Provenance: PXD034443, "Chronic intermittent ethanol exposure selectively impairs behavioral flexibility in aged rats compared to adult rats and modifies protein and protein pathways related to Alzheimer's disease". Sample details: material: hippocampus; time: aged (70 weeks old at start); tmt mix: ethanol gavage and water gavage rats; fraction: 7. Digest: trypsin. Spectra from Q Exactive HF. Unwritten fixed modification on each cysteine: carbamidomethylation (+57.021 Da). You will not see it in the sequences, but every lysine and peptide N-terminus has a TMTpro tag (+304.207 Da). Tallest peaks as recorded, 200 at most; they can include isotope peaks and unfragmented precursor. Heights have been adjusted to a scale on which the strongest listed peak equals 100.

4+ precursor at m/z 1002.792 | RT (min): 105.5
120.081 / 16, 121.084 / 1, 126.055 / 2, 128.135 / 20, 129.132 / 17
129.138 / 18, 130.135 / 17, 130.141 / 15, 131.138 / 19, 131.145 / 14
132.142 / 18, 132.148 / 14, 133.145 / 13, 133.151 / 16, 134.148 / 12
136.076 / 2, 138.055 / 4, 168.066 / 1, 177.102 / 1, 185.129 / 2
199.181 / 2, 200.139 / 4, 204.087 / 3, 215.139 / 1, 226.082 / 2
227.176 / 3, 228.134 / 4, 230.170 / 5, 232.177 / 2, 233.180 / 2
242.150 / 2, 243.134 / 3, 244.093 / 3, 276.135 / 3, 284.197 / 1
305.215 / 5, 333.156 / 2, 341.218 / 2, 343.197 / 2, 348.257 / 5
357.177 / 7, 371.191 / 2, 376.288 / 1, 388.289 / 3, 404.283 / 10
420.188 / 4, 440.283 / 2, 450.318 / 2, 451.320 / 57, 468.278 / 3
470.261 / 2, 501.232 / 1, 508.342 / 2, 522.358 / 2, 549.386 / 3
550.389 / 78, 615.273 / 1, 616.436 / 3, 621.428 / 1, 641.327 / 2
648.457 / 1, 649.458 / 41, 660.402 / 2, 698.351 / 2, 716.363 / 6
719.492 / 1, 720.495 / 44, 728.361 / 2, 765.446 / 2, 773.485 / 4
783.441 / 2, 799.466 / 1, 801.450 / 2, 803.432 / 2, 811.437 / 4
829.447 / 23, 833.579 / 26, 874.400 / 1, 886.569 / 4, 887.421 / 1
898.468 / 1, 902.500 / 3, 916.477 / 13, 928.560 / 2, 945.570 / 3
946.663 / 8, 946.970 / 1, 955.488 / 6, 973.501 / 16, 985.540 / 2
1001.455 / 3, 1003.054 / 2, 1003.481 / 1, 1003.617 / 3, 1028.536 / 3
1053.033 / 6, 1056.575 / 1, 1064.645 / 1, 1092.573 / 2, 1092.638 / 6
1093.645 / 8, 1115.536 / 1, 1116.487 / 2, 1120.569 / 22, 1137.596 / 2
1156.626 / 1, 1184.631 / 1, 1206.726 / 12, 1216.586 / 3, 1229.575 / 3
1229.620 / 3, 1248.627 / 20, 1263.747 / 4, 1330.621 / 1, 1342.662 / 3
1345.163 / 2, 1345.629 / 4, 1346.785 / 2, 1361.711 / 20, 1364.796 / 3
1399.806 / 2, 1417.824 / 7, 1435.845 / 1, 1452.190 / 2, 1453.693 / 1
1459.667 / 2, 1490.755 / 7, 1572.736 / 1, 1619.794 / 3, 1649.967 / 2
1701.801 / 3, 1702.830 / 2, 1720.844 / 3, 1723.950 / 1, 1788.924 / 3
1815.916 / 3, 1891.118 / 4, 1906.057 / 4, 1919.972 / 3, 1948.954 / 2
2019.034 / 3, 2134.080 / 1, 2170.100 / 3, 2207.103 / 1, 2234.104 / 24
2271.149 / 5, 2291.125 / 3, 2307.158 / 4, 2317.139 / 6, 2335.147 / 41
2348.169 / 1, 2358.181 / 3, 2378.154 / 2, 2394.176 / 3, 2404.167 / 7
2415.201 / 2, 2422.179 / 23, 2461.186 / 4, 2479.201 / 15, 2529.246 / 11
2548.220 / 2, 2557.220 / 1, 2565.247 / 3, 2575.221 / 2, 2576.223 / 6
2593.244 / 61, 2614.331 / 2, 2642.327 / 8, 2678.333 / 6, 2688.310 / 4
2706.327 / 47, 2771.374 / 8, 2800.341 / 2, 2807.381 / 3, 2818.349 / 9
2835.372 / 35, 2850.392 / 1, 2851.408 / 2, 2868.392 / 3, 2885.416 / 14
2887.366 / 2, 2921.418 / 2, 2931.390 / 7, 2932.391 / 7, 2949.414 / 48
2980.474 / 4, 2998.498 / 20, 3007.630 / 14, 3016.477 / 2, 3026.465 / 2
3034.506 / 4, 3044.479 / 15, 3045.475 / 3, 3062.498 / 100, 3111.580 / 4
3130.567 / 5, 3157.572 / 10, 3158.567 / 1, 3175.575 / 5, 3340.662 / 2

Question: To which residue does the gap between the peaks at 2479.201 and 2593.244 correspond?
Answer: The two peaks differ by 114.043; this matches asparagine (N), residue mass 114.043.

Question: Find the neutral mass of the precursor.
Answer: Computed: 4007.139 Da. Method: (m/z − 1.00728) × 4.

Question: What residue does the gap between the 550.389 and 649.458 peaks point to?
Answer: Delta = 99.069; match: valine (V) (residue mass 99.068).

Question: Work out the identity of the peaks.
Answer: 451.320 = y1 | 550.389 = y2 | 649.458 = y3 | 720.495 = y4 | 833.579 = y5 | 946.663 = y6 | 468.278 = b1 | 716.363 = b3 | 829.447 = b4 | 916.477 = b5 | 973.501 = b6 | 1120.569 = b7 | 1248.627 = b8 | 1361.711 = b9 | 1490.755 = b10 | 1619.794 = b11 | 1720.844 = b12 | 1948.954 = b14 | 1053.033 = b15^2 | 2234.104 = b16 | 2335.147 = b17 | 2422.179 = b18 | 2479.201 = b19 | 2593.244 = b20 | 2706.327 = b21 | 2835.372 = b22 | 2949.414 = b23 | 3062.498 = b24 | 3175.575 = b25 | 698.351 = b3-H2O | 765.446 = b4-CH4SO | 811.437 = b4-H2O | 898.468 = b5-H2O | 955.488 = b6-H2O | 1056.575 = b7-CH4SO | 1184.631 = b8-CH4SO | 1702.830 = b12-H2O | 1815.916 = b13-H2O | 2170.100 = b16-CH4SO | 2271.149 = b17-CH4SO | 2317.139 = b17-H2O | 2358.181 = b18-CH4SO | 2404.167 = b18-H2O | 2415.201 = b19-CH4SO | 2461.186 = b19-H2O | 2529.246 = b20-CH4SO | 2575.221 = b20-H2O | 2576.223 = b20-NH3 | 2642.327 = b21-CH4SO | 2688.310 = b21-H2O | 1345.163 = b21-NH3^2 | 2771.374 = b22-CH4SO | 2818.349 = b22-NH3 | 2885.416 = b23-CH4SO | 2931.390 = b23-H2O | 2998.498 = b24-CH4SO | 3044.479 = b24-H2O | 3111.580 = b25-CH4SO | 3157.572 = b25-H2O | 440.283 = a1 | 801.450 = a4 | 1092.573 = a7 | 2307.158 = a17 | 2394.176 = a18 | 2565.247 = a20 | 2678.333 = a21 | 2807.381 = a22 | 2921.418 = a23 | 3034.506 = a24 | 185.129 = int. LA | 199.181 = int. LL-CO | 200.139 = int. NL-CO | 215.139 = int. TI | 226.082 = int. EN-H2O | 227.176 = int. LL | 228.134 = int. NL | 242.150 = int. QI | 243.134 = int. IE | 244.093 = int. EN | 276.135 = int. FQ | 284.197 = int. LAV | 333.156 = int. GFQ | 341.218 = int. NLL | 357.177 = int. NLE | 371.191 = int. QIE | 420.188 = int. SGFQ | 470.261 = int. LENL | 120.081 = immonium F | 136.076 = immonium Y | 305.215 = cleaved tag | 128.135 = reporter ion | 129.132 = reporter ion | 129.138 = reporter ion | 130.135 = reporter ion | 130.141 = reporter ion | 131.138 = reporter ion | 131.145 = reporter ion | 132.142 = reporter ion | 132.148 = reporter ion | 133.145 = reporter ion | 133.151 = reporter ion | 134.148 = reporter ion | 121.084 = immonium F 13C | 2932.391 = b23-H2O 13C | 3045.475 = b24-H2O 13C | 3158.567 = b25-H2O 13C

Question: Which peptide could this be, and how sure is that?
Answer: YM(+15.99)TISGFQIEETIDRETSGNLENLLLAVVK
Confidence in the match: 0.99

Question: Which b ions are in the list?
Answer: b1, b3, b4, b5, b6, b7, b8, b9, b10, b11, b12, b14, b15, b16, b17, b18, b19, b20, b21, b22, b23, b24 and b25.

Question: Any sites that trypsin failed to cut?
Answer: Total missed: 1 (after R15).

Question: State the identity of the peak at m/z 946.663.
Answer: m/z 946.663 is labelled y6, which refers to the last 6 residues (LLAVVK), charge 1+.

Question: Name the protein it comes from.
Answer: Annexin A5 (Anxa5, P14668), residues 211 to 240.